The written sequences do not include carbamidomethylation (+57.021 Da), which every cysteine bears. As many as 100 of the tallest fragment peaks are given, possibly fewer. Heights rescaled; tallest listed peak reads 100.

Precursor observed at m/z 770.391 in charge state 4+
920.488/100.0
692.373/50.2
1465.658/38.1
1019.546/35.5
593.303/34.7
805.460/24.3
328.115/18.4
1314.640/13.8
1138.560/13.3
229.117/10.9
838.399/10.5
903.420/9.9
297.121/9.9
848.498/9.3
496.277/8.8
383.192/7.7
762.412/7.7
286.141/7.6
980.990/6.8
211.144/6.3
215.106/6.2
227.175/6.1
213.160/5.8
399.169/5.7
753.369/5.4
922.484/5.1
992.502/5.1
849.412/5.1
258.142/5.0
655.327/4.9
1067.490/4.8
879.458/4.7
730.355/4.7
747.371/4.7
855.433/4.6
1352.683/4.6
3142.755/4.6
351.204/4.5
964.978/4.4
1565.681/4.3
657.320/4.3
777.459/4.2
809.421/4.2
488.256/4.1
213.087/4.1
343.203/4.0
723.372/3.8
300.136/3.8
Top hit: GVEPLPWDQKPGDITPDDVVDLVNQGFK
Assignment confidence: 90%
Mods: none
Elemental formula: C139H212N34O45
Monoisotopic mass: 3077.5346 Da
Backbone bonds with an ion: 11 of 27
Protein: Adenosine deaminase (ada, Q6DG22)
Location: 111-138
Order taken from the database: G1-E3, P6-K10, P11-T15, P16-V19, N24-Q25, G26-K28
Assignments: 351.204 is y3 +GFK, 593.303 is y5 +NQ, 692.373 is y6 +V, 805.460 is y7 +L, 920.488 is y8 +D, 1019.546 is y9 +V, 723.372 is y13(2+), 964.978 is y18(2+), 286.141 is b3 +GVE, 383.192 is b4 +P, 496.277 is b5 +L, 258.142 is a3, 211.144 is int PL, 213.087 is int PD, 213.160 is int LV, 229.117 is int VE, 328.115 is int PDD, 399.169 is int PWD

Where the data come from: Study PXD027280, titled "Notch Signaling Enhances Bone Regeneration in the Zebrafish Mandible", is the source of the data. The biological source of the sample is Danio rerio. Experimental condition: material: regenerating mandible tissue. Enzyme: trypsin. Spectrometer: Q Exactive HF. Fragment peaks have been charge-reduced to 1+ wherever their charge could be determined.